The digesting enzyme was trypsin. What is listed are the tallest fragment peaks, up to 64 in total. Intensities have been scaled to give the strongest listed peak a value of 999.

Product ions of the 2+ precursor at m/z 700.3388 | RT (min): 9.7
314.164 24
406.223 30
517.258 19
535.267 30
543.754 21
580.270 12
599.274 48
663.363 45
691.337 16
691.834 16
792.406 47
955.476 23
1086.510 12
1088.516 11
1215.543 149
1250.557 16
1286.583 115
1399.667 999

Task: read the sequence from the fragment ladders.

Given a precursor m/z of 700.3388 and a charge of 2+, the neutral mass equals 1398.663 Da.

The y series is read from the C-terminus and starts from water plus a proton (19.018):
y 406.223: +387.205 = residues left unassigned
y 535.267: +129.044 = E
y 663.363: +128.096 = K
y 792.406: +129.043 = E
y 955.476: +163.070 = Y
y 1086.510: +131.034 = M
y 1215.543: +129.033 = E
y 1286.583: +71.040 = A
Final y -> MH+: 113.09 = L/I

Combined: LAEMYEKE<387.205>. These steps give only the mass of each gap. Each L may be isoleucine.

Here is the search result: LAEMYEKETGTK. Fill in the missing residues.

TGTK weighs 387.212, for the gap of 387.205.
Whole peptide: calculated 1398.670 Da, measured 1398.663.

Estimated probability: 99%
Peak assignments: 1399.667: prec | 1215.543: y10 | 1286.583: y11 | 599.274: y10-H2O++ | 792.406: y7 | 663.363: y6 | 535.267: y5 | 406.223: y4 | 314.164: b3 | 955.476: y8 | 543.754: y9++ | 517.258: y5-H2O | 691.834: prec-NH3++ | 691.337: prec-H2O++ | 1086.510: y9